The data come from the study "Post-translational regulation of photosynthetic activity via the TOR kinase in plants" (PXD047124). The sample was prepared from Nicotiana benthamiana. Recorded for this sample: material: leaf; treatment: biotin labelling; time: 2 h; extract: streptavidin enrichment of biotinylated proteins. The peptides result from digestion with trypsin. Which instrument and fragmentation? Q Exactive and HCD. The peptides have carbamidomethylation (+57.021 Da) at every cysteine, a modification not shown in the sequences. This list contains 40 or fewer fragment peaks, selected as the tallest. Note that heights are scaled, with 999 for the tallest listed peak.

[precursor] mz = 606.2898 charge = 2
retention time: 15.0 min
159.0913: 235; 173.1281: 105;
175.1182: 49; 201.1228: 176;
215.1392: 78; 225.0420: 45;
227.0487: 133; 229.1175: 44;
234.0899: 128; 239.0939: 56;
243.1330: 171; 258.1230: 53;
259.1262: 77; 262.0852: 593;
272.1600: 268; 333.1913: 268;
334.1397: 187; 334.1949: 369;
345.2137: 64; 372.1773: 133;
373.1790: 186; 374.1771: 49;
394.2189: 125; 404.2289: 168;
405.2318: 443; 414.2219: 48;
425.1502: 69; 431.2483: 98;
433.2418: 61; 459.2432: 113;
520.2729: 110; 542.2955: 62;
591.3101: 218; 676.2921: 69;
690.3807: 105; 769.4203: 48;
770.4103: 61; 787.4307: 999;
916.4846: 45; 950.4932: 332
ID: TCYPVASTNAK, 0.99
Mass error: -0.1 ppm
Explained intensity: 46%
Fragment ions: 201.1228 y2-NH3, 234.0899 a2, 262.0852 b2, 394.2189 y8 2+, 425.1502 b3, 433.2418 y4, 520.2729 y5, 591.3101 y6, 690.3807 y7, 769.4203 y8-H2O, 770.4103 y8-NH3, 787.4307 y8, 950.4932 y9